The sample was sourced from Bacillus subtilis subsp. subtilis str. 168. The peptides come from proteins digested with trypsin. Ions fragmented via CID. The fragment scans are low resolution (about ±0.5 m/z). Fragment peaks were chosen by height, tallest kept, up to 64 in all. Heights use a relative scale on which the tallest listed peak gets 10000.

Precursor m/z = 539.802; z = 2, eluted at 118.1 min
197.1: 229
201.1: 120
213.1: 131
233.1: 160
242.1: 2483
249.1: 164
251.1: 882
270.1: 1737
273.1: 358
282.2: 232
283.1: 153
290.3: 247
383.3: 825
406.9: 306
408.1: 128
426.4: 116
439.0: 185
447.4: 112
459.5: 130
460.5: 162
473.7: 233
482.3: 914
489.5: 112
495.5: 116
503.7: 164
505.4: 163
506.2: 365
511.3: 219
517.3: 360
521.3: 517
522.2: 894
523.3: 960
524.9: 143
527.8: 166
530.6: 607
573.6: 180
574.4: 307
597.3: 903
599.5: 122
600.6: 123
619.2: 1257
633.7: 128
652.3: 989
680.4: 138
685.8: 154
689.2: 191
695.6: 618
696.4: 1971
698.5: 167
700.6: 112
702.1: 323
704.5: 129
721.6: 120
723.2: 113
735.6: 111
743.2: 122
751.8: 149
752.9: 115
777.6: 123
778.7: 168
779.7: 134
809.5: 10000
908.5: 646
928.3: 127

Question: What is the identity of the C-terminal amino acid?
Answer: Lysine, symbol K.

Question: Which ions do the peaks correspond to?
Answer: 482.3: y4, 597.3: y5 +D, 696.4: y6 +V, 809.5: y7 +L, 908.5: y8 +V, 270.1: b2 +(+57.02)-IV, 383.3: b3 +L, 290.3: y5-H2O(2+)

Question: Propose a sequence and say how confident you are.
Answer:
#1 (+57.02)-IVLVDFGMK, fairly high

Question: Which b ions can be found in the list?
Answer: b2 and b3.

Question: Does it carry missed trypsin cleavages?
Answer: Missed sites: 0.